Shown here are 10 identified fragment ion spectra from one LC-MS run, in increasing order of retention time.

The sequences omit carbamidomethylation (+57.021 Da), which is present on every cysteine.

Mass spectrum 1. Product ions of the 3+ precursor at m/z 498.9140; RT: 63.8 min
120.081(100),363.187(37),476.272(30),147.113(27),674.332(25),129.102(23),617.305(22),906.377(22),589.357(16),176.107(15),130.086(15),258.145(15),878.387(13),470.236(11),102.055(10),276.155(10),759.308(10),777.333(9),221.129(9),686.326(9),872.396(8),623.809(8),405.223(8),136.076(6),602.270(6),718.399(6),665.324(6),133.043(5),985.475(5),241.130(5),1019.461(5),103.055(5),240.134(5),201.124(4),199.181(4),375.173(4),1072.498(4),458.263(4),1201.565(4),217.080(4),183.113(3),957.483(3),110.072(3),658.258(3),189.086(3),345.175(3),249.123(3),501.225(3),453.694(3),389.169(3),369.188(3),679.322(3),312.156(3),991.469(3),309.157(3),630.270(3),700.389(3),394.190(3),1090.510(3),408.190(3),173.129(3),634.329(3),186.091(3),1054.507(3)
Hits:
- FTRPN[Deamidated]CELLSEK (prob. 98%)
Explained intensity: 80%
Bonds covered: 10 of 11
Observed mass: 1493.720 Da
Interpreted peaks:
- imm(F), 120.081
- y3, 363.187
- y4, 476.272
- y1, 147.113
- y11++, 674.332
- y1-H2O, 129.102
- b5, 617.305
- b7, 906.377
- y5, 589.357
- y1-NH3, 130.086
- y2-H2O, 258.145
- a7, 878.387
- int(TRPN[Deamidated]), 470.236
- imm(E), 102.055
- y2, 276.155
- b6, 777.333
- a2, 221.129
- y10++, 623.809
- b3, 405.223
- y6, 718.399
- y11-H2O++, 665.324
- imm(C(cam)), 133.043
- b8, 1019.461
- int(LS), 201.124
- y9-H2O, 1072.498
- y4-H2O, 458.263
- b10-H2O, 1201.565
- int(LS-H2O), 183.113
- y3-H2O, 345.175
- b2, 249.123
- b8-H2O++, 501.225
- b7++, 453.694
- b6++, 389.169
- int(RPN[Deamidated]), 369.188
- a8, 991.469
- b5++, 309.157
- y6-H2O, 700.389
- y9, 1090.510
- int(LS-CO), 173.129

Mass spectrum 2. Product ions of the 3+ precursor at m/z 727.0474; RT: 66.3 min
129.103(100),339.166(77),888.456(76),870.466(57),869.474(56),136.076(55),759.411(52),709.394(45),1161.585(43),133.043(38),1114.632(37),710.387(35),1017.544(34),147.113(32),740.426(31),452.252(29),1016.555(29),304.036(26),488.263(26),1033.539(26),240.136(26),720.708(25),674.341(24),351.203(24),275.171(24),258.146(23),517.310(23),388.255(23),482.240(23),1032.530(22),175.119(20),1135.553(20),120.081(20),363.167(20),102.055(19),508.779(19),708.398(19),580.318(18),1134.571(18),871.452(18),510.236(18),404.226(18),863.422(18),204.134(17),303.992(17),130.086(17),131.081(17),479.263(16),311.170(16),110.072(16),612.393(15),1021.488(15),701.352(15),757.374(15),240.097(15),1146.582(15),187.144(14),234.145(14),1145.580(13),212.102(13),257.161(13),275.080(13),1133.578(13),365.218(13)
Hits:
- VREIIEEYEKENQLQTR via the M+2 peak (prob. 99%)
Explained intensity: 35%
Bonds covered: 9 of 16
Observed mass: 2178.120 Da (M+2 peak)
Interpreted peaks:
- y7, 888.456
- b7, 869.474
- imm(Y), 136.076
- y6, 759.411
- b9, 1161.585
- b6, 740.426
- y8, 1016.555
- b8 13C, 1033.539
- p-NH3+++, 720.708
- y4, 517.310
- b8, 1032.530
- y1, 175.119
- b2-NH3++, 120.081
- imm(E), 102.055
- y8++, 508.779
- y3, 404.226
- b11-NH3++, 701.352
- y9 13C, 1146.582
- y9, 1145.580
- a9, 1133.578

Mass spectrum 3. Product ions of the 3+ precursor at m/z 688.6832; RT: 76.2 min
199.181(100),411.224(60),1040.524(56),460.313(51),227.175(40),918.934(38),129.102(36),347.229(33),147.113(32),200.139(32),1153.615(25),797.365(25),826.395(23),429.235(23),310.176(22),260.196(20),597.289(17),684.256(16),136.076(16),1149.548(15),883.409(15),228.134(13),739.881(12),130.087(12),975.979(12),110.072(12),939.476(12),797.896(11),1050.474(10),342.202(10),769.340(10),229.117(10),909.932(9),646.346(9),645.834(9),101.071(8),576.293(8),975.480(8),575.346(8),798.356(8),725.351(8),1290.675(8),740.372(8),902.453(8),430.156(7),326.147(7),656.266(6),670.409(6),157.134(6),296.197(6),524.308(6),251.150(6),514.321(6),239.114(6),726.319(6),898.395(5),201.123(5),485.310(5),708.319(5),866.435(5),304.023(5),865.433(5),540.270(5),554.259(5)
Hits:
- ILAGDN[Deamidated]STHITLTQGETYK via the M+1 peak (prob. 90%)
Explained intensity: 60%
Bonds covered: 15 of 18
Observed mass: 2063.028 Da (M+1 peak)
Interpreted peaks:
- a2, 199.181
- y3, 411.224
- y9, 1040.524
- b2, 227.175
- y17++, 918.934
- y1-H2O, 129.102
- y1, 147.113
- y10, 1153.615
- y7, 826.395
- y2, 310.176
- y5, 597.289
- imm(Y), 136.076
- y16++, 883.409
- y13++, 739.881
- y1-NH3, 130.087
- y18++ 13C, 975.979
- imm(H), 110.072
- y8, 939.476
- y17-H2O++, 909.932
- y11++, 645.834
- imm(Q), 101.071
- y18++, 975.480
- y6, 725.351
- y11, 1290.675
- int(STH), 326.147
- int(HI), 251.150
- int(TH), 239.114
- y6-NH3, 708.319
- y4, 540.270
- b11-NH3++, 554.259

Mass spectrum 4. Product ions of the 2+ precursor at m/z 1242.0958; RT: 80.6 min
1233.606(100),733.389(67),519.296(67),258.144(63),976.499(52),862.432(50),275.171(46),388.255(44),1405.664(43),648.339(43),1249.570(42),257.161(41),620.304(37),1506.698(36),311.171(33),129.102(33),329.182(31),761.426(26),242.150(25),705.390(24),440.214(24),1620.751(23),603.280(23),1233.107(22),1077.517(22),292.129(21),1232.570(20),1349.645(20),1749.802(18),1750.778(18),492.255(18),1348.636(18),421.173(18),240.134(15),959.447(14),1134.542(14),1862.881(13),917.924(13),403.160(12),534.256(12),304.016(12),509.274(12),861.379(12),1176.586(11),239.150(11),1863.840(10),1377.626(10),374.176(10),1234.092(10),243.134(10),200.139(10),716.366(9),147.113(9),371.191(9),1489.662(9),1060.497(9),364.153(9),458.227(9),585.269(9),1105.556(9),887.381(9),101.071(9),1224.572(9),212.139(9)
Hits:
- KAEYQIENTGN[Deamidated]GAESQLEMIQK via the M+1 peak (prob. 90%)
Explained intensity: 80%
Bonds covered: 16 of 21
Observed mass: 2482.177 Da (M+1 peak)
Interpreted peaks:
- y11, 1233.606
- b6, 733.389
- y4, 519.296
- y2-NH3, 258.144
- b7, 862.432
- y2, 275.171
- y3, 388.255
- y13, 1405.664
- y5, 648.339
- b11, 1249.570
- y2-H2O, 257.161
- b5, 620.304
- b3-H2O, 311.171
- y1-H2O, 129.102
- b3, 329.182
- y6, 761.426
- int(QI), 242.150
- a6, 705.390
- y15, 1620.751
- b5-NH3, 603.280
- b9, 1077.517
- int(YQ), 292.129
- y12 13C, 1349.645
- y16, 1749.802
- y12, 1348.636
- int(EYQ), 421.173
- b8-NH3, 959.447
- b10, 1134.542
- y17, 1862.881
- b17++, 917.924
- int(EYQ-H2O), 403.160
- int(EYQI), 534.256
- b16++, 861.379
- y10, 1176.586
- b13, 1377.626
- int(LEM), 374.176
- int(IE), 243.134
- b2, 200.139
- b6-NH3, 716.366
- y1, 147.113
- int(QIE), 371.191
- b9-NH3, 1060.497
- int(AEY), 364.153
- int(IENT), 458.227
- y9, 1105.556
- imm(Q), 101.071

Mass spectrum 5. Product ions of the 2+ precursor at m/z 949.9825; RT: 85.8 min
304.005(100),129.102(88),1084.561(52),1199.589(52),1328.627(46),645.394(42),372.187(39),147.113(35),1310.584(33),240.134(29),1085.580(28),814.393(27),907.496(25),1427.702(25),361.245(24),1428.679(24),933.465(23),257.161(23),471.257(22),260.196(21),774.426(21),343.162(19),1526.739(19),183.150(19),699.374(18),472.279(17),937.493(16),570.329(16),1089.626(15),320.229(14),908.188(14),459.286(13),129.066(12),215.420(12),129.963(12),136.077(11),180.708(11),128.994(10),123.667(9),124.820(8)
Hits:
- KQDVVEN[Deamidated]FYEGVQTLK via the M+1 peak (prob. 90%)
Explained intensity: 65%
Bonds covered: 13 of 15
Observed mass: 1897.950 Da (M+1 peak)
Interpreted peaks:
- y1-H2O, 129.102
- y9, 1084.561
- y10, 1199.589
- y11, 1328.627
- y6, 645.394
- b3, 372.187
- y1, 147.113
- b11, 1310.584
- b2-NH3, 240.134
- b7, 814.393
- y12, 1427.702
- y3, 361.245
- b2, 257.161
- b4, 471.257
- y2, 260.196
- y7, 774.426
- int(QDV), 343.162
- b6, 699.374
- y4-NH3, 472.279
- y8, 937.493
- b5, 570.329
- imm(Y), 136.077

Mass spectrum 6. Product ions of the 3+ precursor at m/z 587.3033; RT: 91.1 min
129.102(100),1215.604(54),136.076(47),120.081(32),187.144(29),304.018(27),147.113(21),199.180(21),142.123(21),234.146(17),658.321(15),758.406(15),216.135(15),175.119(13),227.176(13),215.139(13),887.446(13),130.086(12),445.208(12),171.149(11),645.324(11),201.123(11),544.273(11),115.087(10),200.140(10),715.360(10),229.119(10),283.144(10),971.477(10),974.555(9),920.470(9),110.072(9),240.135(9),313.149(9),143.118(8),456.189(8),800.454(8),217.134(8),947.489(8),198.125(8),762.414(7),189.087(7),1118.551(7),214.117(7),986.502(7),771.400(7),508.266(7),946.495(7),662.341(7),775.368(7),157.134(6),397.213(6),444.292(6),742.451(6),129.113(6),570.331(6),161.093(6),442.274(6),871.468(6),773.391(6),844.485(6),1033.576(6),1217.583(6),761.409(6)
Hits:
- ITN[Deamidated]SKPFEAINFYSK (prob. 90%)
Explained intensity: 49%
Bonds covered: 10 of 14
Observed mass: 1758.888 Da
Interpreted peaks:
- y1-H2O, 129.102
- y10, 1215.604
- imm(Y), 136.076
- imm(F), 120.081
- a2, 187.144
- y1, 147.113
- y2, 234.146
- y5, 658.321
- y2-H2O, 216.135
- b2, 215.139
- y1-NH3, 130.086
- int(PFEA), 445.208
- y4, 544.273
- y8, 971.477
- y9, 1118.551
- y6, 771.400
- y3, 397.213
- y13++, 773.391

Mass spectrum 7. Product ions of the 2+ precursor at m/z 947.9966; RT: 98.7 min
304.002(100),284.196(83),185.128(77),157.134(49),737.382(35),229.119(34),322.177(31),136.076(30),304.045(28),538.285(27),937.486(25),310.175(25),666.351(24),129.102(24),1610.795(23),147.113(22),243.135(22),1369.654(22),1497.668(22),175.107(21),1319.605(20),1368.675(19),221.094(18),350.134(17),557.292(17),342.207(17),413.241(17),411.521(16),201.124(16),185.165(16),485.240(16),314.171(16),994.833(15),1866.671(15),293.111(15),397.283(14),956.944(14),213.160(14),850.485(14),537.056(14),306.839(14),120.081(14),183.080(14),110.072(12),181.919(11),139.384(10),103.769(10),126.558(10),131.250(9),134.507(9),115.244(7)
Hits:
- AIVIESSQESLAQDIYK via the M+1 peak (prob. 99%)
Explained intensity: 41%
Bonds covered: 10 of 16
Observed mass: 1893.979 Da (M+1 peak)
Interpreted peaks:
- b3, 284.196
- b2, 185.128
- a2, 157.134
- y6, 737.382
- imm(Y), 136.076
- y4, 538.285
- y8, 937.486
- y2, 310.175
- y5, 666.351
- y1-H2O, 129.102
- y14, 1610.795
- y1, 147.113
- y12, 1368.675
- b4, 397.283

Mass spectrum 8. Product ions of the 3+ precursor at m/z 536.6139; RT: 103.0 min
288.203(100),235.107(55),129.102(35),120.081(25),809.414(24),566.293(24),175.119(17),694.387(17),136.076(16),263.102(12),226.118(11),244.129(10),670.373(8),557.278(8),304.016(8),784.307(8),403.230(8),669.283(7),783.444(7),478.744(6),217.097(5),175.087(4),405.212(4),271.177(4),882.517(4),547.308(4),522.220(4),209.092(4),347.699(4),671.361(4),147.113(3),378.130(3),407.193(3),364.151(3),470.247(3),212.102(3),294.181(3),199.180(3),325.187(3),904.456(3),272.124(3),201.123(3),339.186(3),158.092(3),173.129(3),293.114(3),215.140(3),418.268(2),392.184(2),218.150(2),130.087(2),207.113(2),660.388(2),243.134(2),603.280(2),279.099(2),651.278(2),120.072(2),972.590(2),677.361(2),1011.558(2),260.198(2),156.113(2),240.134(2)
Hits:
- FDVAYEVIISSAHR via the M+1 peak (prob. 98%)
Explained intensity: 30%
Bonds covered: 7 of 13
Observed mass: 1606.820 Da (M+1 peak)
Interpreted peaks:
- a2, 235.107
- imm(F), 120.081
- y1, 175.119
- imm(Y), 136.076
- b2, 263.102
- y5, 557.278
- y7, 783.444
- y8, 882.517
- int(AYE), 364.151
- y4, 470.247
- y1-NH3, 158.092
- int(YEV), 392.184
- y9, 1011.558

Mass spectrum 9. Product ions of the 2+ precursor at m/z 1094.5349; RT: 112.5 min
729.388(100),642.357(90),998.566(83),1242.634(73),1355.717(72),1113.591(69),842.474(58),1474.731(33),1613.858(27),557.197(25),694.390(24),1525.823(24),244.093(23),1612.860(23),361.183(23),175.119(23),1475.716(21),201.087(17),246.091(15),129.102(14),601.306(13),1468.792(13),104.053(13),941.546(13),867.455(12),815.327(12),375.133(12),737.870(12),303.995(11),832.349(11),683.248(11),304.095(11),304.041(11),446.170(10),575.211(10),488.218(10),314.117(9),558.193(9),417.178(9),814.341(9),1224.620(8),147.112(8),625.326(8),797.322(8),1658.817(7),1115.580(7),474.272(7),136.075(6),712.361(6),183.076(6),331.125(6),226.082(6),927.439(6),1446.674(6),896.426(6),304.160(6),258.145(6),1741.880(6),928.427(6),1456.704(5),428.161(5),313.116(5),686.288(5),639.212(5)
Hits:
- EAMNESGLLEN[Deamidated]GVISPALGER via the M+1 peak (prob. 90%)
Explained intensity: 78%
Bonds covered: 17 of 20
Observed mass: 2187.055 Da (M+1 peak)
Interpreted peaks:
- y7, 729.388
- y6, 642.357
- y10, 998.566
- y12, 1242.634
- y13, 1355.717
- y11, 1113.591
- y8, 842.474
- y16 13C, 1613.858
- b5-H2O, 557.197
- y15, 1525.823
- int(NE), 244.093
- y16, 1612.860
- y3, 361.183
- y1, 175.119
- b2, 201.087
- int(MN), 246.091
- y14, 1468.792
- imm(M), 104.053
- y9, 941.546
- b8-NH3, 815.327
- int(MNE), 375.133
- b8, 832.349
- b4, 446.170
- b5, 575.211
- b3-H2O, 314.117
- b5-NH3, 558.193
- b8-H2O, 814.341
- y12-H2O, 1224.620
- y6-NH3, 625.326
- y4, 474.272
- y7-NH3, 712.361
- b2-H2O, 183.076
- int(NES), 331.125
- int(NE-H2O), 226.082
- y2, 304.160
- int(SGL), 258.145
- y17, 1741.880
- b4-H2O, 428.161
- int(NES-H2O), 313.116

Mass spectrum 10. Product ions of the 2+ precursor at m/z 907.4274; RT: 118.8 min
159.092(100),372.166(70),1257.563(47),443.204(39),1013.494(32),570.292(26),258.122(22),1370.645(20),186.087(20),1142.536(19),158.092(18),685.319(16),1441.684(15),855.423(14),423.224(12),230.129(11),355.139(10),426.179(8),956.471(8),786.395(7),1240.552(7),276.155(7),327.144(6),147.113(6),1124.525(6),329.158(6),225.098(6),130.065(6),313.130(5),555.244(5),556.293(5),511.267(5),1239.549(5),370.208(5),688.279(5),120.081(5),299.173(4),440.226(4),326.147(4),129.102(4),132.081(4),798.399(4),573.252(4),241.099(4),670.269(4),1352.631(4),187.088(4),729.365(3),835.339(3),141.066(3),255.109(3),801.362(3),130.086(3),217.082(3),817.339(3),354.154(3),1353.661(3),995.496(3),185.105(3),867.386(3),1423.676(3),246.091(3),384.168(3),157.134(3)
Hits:
- NAWALN[Deamidated]EGTGLDFFEK via the M+1 peak (prob. 90%)
Explained intensity: 82%
Bonds covered: 14 of 15
Observed mass: 1812.840 Da (M+1 peak)
Interpreted peaks:
- imm(W), 159.092
- b3, 372.166
- y11, 1257.563
- b4, 443.204
- y9, 1013.494
- y4, 570.292
- int(AW), 258.122
- y12, 1370.645
- b2, 186.087
- y10, 1142.536
- a2, 158.092
- y5, 685.319
- y13, 1441.684
- y7, 855.423
- y3, 423.224
- int(AW-CO), 230.129
- b3-NH3, 355.139
- b4-NH3, 426.179
- y8, 956.471
- y11-H2O 13C, 1240.552
- y2, 276.155
- y1, 147.113
- y10-H2O, 1124.525
- b5, 556.293
- y11-H2O, 1239.549
- imm(F), 120.081
- y1-H2O, 129.102
- y6, 798.399
- y12-H2O, 1352.631
- b2 13C, 187.088
- y1-NH3, 130.086
- b3-H2O, 354.154
- y13-H2O, 1423.676

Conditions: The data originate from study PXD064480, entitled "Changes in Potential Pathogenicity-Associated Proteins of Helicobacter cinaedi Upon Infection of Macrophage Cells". The origin of the sample is Helicobacter cinaedi CCUG 18818 = ATCC BAA-847. Bacterial cells lysed in SDS/urea, reduced with DTT, alkylated with iodoacetamide, trypsin digested, StageTip desalted; nanoLC on 50 cm C18 column, Q Exactive HF-X DDA top-15 HCD; Mascot and X! Tandem search. The protease used was trypsin.